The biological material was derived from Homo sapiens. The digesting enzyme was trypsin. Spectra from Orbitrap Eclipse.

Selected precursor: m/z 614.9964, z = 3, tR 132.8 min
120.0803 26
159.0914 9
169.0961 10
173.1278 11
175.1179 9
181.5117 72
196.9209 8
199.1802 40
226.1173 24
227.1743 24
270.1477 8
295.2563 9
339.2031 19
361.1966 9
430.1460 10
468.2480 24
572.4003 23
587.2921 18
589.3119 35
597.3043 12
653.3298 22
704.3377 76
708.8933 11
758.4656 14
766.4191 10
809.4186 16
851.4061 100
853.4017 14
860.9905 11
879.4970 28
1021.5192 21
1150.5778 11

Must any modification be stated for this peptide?
No, none.

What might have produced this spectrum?
#1 LLPQLEQGLFDDLWR: 0.99

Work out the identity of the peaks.
F immonium = 120.0803, W immonium = 159.0914, y1 = 175.1179, a2 = 199.1802, internal PQ = 226.1173, b2 = 227.1743, internal LPQ = 339.2031, y2 = 361.1966, internal PQLE = 468.2480, y4 = 589.3119, internal PQLEQG = 653.3298, y5 = 704.3377, y6 = 851.4061, b8 = 879.4970, y8 = 1021.5192

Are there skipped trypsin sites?
There are none.

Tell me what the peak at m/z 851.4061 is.
m/z 851.4061 corresponds to y6, i.e. the last 6 residues (FDDLWR), charge 1+.